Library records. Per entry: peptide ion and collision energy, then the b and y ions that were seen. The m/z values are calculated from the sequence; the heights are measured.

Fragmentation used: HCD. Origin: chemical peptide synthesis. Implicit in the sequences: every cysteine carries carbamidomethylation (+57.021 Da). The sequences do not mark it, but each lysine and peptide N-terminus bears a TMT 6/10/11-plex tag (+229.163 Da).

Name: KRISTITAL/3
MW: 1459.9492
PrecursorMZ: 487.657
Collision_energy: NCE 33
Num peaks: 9
132.102 100 y1
203.139 66 y2
304.187 5 y3
372.268 4 b2^2
472.326 3 b4^2
522.850 25 b5^2
579.392 43 b6^2
629.916 97 b7^2
665.435 60 b8^2

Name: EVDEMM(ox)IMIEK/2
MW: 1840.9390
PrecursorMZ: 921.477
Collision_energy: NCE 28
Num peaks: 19
359.213 51 b1
376.276 85 y1
458.281 31 b2
505.318 48 y2
573.308 100 b3
618.402 35 y3
702.351 39 b4
749.443 41 y4
833.391 25 b5
862.527 23 y5
980.427 13 b6
1009.562 8 y6
1093.511 12 b7
1140.603 7 y7
1224.551 11 b8
1269.645 16 y8
1337.635 8 b9
1384.672 4 y9
1466.678 5 b10

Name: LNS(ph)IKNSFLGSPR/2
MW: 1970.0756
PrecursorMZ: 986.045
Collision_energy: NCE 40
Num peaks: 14
175.119 51 y1
272.172 64 y2
343.254 100 b1
359.204 24 y3
416.225 48 y4
457.297 78 b2
529.309 25 y5
617.859 16 y9^2
674.401 27 y10^2
676.378 22 y6
763.410 33 y7
877.453 36 y8
1234.711 25 y9
1347.795 26 y10